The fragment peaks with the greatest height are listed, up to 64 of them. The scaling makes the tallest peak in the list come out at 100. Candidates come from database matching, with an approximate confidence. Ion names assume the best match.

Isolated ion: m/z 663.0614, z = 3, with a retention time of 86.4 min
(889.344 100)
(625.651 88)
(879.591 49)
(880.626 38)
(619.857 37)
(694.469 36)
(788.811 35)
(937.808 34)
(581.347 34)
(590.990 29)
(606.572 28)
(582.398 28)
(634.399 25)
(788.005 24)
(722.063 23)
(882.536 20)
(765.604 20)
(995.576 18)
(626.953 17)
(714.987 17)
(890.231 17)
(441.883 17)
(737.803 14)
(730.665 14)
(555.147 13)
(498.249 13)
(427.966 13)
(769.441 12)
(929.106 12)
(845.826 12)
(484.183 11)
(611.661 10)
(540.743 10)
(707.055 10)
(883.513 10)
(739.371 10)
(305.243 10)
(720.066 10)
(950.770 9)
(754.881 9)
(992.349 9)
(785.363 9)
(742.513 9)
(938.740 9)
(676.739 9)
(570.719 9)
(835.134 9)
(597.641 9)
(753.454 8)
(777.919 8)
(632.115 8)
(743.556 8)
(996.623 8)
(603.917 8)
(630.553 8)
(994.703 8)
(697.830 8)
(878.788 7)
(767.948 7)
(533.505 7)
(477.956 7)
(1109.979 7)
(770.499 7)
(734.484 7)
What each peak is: y5+ (581.347); y14++ (788.005); b8+ (882.536); b9+ (995.576)
Call: LPSDTRLVLLNAIYLSAK
Confidence: low
Lower-ranked matches: LDRTGLIEKKRLNRM(ox)K (very low)

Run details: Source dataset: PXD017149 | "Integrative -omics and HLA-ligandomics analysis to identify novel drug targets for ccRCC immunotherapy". Material from Homo sapiens was analysed. Sample conditions: material: tumor tissue; clinical group: clear cell renal cell carcinoma. Protease treatment was omitted before the peptides were measured. Fragmentation by CID; spectra measured on LTQ Orbitrap.